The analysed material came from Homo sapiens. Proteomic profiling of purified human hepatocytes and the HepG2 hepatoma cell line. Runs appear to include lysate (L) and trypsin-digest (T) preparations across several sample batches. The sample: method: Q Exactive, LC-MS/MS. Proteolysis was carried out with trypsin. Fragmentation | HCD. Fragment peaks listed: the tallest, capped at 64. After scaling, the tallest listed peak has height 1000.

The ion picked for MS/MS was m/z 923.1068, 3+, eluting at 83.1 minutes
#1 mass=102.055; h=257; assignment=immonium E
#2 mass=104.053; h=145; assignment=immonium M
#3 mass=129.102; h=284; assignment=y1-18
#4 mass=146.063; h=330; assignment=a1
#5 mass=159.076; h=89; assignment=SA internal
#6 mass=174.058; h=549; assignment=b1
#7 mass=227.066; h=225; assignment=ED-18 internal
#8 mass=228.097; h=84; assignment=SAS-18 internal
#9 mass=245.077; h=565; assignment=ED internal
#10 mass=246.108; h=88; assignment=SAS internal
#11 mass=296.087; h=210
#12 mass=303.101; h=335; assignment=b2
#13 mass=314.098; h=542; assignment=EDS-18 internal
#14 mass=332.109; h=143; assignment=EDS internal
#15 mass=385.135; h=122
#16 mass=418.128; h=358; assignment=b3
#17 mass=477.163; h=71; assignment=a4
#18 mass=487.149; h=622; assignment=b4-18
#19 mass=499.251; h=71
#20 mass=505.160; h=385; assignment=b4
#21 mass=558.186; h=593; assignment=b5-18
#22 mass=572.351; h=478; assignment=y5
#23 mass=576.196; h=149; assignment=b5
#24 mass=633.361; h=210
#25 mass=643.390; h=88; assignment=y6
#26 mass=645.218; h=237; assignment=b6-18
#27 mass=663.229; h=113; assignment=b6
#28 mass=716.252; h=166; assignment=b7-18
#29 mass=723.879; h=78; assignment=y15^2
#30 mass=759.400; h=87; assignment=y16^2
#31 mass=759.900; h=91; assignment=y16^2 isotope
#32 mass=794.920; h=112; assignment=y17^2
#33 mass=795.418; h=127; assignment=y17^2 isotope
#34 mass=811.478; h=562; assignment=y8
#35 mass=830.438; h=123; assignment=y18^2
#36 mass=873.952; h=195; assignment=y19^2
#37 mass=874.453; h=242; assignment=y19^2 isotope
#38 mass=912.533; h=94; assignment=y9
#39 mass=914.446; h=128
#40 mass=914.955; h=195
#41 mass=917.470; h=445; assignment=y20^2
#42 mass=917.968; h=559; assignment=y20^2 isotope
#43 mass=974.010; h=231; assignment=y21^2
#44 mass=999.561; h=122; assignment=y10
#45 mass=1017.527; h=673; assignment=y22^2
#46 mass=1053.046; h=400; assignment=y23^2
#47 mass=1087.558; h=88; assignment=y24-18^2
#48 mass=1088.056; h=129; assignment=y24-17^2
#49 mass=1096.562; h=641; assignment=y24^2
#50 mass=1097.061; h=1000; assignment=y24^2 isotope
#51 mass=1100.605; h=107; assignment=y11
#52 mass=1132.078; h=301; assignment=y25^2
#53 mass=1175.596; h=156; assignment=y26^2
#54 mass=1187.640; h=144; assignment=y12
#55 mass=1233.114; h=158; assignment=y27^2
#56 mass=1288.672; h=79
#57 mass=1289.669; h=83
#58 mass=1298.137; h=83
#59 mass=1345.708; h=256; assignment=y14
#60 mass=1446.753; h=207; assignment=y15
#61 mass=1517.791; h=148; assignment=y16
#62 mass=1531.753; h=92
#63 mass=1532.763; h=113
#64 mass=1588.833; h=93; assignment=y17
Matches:
#1 (ac)-MEDSASASLSSAAATGTSTSTPAAPTARK: 0.99
Modifications: acetylation on the N-terminus
Molecular formula: C111H187N33O47S
Theoretical neutral mass: 2766.2978 Da
Mass error: +0.3 ppm
Share of listed intensity explained: 91%
Backbone bonds with an ion: 22 of 28
Protein match: Ribosomal L1 domain-containing protein 1 (RSL1D1, O76021)
Location: 1-29
Taxon: Homo sapiens
Measured neutral mass: 2766.299 Da